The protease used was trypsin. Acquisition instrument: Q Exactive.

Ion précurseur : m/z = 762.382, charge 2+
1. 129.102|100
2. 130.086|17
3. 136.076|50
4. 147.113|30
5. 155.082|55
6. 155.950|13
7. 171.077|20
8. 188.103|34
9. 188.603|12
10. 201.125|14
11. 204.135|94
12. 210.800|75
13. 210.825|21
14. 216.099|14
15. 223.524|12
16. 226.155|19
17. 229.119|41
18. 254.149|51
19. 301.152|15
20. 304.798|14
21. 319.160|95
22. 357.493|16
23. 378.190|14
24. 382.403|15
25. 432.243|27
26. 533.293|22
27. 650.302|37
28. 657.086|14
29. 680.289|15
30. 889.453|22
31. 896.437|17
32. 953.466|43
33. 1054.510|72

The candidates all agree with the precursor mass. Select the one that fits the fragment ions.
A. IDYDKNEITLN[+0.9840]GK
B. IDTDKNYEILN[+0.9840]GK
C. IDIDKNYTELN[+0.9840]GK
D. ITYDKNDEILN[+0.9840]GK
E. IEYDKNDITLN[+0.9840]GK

The answer is A. The number of matched b and y ions is 7 for A, 5 for B, 5 for C, 4 for D and 5 for E.

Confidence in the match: 99%
Fragment assignments:
y1-H2O+: 129.102
y1-NH3+: 130.086
Y immonium: 136.076
y1+: 147.113
a2+: 201.125
y2+: 204.135
b2+: 229.119
y3-H2O+: 301.152
y3+: 319.160
y4+: 432.243
y5+: 533.293
y8+: 889.453